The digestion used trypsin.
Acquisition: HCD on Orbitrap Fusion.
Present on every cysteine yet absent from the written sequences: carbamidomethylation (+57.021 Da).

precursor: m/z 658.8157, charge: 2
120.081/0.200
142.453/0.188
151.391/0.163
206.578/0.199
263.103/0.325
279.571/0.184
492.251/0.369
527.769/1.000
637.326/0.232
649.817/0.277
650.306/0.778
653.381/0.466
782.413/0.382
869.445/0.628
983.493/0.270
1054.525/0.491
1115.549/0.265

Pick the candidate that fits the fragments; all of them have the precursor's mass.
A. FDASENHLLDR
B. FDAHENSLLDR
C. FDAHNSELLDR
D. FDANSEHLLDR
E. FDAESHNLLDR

D
Matches (b and y ions) = 6 for A, 5 for B, 5 for C, 8 for D and 5 for E.

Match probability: 99%
Ion assignments:
- 653.381: y5
- 782.413: y6
- 869.445: y7
- 983.493: y8
- 492.251: y8²⁺
- 1054.525: y9
- 527.769: y9²⁺
- 263.103: b2
- 649.817: precursor-H2O²⁺
- 650.306: precursor-NH3²⁺
- 120.081: immonium F